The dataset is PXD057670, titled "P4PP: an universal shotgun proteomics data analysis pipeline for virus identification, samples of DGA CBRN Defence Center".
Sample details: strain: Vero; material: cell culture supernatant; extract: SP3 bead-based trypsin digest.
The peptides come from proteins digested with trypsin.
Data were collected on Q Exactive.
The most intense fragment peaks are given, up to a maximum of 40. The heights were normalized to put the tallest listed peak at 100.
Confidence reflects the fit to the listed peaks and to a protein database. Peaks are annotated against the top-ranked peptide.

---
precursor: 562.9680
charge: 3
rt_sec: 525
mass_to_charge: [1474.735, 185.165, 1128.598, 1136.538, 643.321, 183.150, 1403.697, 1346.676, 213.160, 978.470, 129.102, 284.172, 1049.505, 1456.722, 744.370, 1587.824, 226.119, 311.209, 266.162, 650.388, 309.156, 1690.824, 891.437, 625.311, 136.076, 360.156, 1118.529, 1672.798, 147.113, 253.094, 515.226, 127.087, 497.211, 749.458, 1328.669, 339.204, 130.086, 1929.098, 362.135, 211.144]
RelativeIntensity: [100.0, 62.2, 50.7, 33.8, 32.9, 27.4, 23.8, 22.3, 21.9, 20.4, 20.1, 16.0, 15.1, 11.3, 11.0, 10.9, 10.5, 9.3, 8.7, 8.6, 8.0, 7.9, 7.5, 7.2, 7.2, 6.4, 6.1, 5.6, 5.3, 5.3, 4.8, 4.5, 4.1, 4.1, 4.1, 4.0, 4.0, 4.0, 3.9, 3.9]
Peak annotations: [(147.113, "y1 +K"), (284.172, "y2 +H"), (643.321, "y5 +PFD"), (744.370, "y6 +T"), (891.437, "y7 +F"), (978.470, "y8 +S"), (1049.505, "y9 +A"), (1136.538, "y10 +S"), (625.311, "y11++ +I"), (1346.676, "y12 +P"), (1474.735, "y14 +AG"), (1587.824, "y15 +I"), (213.160, "b2 +VI"), (129.102, "y1-H2O"), (130.086, "y1-NH3"), (266.162, "y2-H2O"), (1118.529, "y10-H2O"), (1328.669, "y12-H2O"), (1456.722, "y14-H2O"), (185.165, "a2"), (183.150, "internal-PI-CO"), (211.144, "internal-PI"), (226.119, "internal-AGP"), (253.094, "internal-DH"), (339.204, "internal-IAGP"), (360.156, "internal-PFD")]
ID: VIAGPISASFTPFDHK
Confidence in the match: 0.90
Lower-ranked matches: VIAGPISAAYTPFDHK (0.10)
Modified residues: none | Molecular formula: C79H119N19O22 | Matched intensity: 77% | Bond coverage: 12 of 15 | Residues the ladder does not order: A3-G4, P12-D14